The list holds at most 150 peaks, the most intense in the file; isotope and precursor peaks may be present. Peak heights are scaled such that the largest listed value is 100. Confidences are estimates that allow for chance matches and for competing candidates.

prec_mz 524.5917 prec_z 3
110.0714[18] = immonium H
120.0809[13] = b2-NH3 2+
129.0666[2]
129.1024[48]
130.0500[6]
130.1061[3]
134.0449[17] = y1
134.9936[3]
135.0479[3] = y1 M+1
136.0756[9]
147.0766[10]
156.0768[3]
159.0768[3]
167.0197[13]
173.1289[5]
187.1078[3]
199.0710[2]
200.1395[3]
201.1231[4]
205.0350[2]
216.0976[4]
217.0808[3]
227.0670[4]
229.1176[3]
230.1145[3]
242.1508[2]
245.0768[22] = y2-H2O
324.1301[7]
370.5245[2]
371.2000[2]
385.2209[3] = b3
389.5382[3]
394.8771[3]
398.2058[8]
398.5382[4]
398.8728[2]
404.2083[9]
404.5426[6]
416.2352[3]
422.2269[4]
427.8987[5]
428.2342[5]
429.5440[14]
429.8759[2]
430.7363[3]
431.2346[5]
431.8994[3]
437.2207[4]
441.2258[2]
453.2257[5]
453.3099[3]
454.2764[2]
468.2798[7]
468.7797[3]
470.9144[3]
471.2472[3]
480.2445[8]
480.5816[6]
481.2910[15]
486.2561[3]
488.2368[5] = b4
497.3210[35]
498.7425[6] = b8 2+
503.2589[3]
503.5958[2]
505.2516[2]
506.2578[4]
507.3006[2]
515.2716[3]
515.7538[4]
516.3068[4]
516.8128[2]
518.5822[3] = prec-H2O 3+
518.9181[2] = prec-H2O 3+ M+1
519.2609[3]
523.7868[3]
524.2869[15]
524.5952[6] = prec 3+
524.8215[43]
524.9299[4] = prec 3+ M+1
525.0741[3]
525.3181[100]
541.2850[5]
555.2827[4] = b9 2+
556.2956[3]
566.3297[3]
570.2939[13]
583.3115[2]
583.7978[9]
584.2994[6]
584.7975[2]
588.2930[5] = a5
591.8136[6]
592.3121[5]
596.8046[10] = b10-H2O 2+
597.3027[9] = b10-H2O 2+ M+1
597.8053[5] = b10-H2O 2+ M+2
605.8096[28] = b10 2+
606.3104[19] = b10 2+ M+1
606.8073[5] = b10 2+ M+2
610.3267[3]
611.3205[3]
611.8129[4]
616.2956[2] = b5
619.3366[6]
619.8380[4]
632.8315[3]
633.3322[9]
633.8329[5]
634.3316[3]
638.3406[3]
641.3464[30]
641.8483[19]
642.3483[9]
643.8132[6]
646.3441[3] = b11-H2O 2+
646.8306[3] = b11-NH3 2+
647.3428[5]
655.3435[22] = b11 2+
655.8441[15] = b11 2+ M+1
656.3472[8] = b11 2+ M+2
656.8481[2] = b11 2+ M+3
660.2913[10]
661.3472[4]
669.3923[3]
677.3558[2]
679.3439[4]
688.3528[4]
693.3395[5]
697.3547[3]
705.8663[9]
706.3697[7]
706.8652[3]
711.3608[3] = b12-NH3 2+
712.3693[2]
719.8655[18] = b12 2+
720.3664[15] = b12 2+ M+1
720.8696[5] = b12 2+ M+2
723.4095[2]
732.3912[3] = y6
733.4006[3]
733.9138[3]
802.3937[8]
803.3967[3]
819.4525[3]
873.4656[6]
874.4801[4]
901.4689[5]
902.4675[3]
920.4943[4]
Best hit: RVECQSHRLTVED
How sure: almost certain, 99%
Alternative assignments: none
PTMs: none; Formula: C63H106N22O23S; Calculated mass: 1570.7522 Da; Error: +0.7 ppm; Intensity explained: 27%; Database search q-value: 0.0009; Protein match: Proteasome subunit alpha type-7 (PSMA7, O14818); Protein positions: 88-100; Organism: Homo sapiens; Neutral mass: 1570.753 Da

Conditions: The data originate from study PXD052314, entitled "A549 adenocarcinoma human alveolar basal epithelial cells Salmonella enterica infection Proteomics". The study's record names Escherichia coli and Homo sapiens. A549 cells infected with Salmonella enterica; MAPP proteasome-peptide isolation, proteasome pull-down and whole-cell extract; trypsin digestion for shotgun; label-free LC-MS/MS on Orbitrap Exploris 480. Sample details: strain: A549; material: cells. No digest: the peptides were measured without adding a protease. The spectra come from Orbitrap Exploris 480, and fragmentation was by HCD.